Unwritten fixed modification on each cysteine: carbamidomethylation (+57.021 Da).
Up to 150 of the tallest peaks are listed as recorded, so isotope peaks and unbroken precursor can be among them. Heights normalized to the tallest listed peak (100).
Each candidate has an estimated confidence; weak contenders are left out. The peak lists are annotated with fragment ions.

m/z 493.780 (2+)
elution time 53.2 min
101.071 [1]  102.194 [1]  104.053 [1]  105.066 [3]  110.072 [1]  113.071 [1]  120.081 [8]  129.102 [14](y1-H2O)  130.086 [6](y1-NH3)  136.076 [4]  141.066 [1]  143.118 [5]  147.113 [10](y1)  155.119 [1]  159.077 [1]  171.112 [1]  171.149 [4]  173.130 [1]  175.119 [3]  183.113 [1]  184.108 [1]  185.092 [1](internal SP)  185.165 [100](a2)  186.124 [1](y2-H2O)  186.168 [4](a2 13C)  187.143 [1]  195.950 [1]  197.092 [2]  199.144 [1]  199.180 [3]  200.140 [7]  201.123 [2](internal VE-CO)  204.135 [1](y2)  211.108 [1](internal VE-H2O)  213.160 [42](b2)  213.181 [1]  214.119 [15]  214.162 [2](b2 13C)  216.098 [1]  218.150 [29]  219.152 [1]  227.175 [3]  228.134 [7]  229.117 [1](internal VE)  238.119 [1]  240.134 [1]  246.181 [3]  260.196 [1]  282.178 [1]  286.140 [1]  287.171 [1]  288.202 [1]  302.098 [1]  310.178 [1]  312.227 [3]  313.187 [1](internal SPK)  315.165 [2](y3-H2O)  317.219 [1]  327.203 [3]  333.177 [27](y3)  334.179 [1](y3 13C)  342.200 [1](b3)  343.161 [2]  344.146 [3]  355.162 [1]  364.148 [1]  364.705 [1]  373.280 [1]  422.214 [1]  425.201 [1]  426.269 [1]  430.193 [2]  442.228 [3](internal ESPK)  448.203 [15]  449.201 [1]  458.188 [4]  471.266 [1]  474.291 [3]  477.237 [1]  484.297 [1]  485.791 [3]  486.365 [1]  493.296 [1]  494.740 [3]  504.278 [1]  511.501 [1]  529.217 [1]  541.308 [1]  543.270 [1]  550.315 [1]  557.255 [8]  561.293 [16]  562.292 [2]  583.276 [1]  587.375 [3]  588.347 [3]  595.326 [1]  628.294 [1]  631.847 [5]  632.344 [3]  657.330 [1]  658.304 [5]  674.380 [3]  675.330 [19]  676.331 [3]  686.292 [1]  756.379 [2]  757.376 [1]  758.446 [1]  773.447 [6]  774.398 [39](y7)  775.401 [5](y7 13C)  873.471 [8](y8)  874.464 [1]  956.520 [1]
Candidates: {"LVESPKEGK": "95%"}
Molecular formula: C43H75N11O15
Theoretical neutral mass: 985.5444 Da
Share of listed intensity explained: 51%
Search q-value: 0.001
From protein: Cyclin-L2 (CCNL2, Q96S94)
Position in protein: 335-343
Order not fixed by the main ion series: S4-K6
Probable second peptide in the scan: LVVLGSGGVGK [z=2] - b3 312.227, y6 504.278, y8 674.380, y9 773.447

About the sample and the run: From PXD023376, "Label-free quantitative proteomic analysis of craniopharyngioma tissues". The biological source of the sample is Homo sapiens. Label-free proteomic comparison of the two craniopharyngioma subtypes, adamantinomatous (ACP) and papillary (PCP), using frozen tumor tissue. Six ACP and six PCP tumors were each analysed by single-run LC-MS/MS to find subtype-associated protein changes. The sample: material: tumor tissue; clinical group: adamantinomatous craniopharyngioma. Digestion was done with trypsin. MS2 spectra: HCD, acquired on Q Exactive Plus.